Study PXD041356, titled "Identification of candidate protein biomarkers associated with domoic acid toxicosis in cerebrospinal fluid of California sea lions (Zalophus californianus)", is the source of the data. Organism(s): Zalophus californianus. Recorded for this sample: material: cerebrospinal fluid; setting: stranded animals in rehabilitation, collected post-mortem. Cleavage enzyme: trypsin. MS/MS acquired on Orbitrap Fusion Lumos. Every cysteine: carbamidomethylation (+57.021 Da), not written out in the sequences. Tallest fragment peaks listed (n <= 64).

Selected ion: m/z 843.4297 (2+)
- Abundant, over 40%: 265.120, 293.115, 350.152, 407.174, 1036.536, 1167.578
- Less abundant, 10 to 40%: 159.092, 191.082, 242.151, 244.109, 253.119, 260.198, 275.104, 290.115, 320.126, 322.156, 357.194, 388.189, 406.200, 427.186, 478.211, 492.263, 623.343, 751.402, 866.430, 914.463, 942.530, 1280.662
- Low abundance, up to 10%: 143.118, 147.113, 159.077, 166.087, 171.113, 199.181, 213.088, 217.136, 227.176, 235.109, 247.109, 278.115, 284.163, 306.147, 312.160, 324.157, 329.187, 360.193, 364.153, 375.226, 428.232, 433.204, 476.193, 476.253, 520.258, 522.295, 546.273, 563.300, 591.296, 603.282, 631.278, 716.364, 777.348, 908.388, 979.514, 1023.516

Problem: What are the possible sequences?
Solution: EYLIMGLDGATFDLK
Conf.: high, 99%

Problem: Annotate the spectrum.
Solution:
ion	m/z
b2	293.115
a2	265.120
y10	1036.536
y11	1167.578
b3	406.200
y7	751.402
y8	866.430
b3-18	388.189
y5	623.343
y12	1280.662
b2-18	275.104
y2	260.198
y4	522.295
y3	375.226
internal TFD	364.153
y9	979.514
y1	147.113

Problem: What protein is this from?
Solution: Complement C4-B-like (LOC113927201, A0A6J2DQU4), residues 1680 to 1694.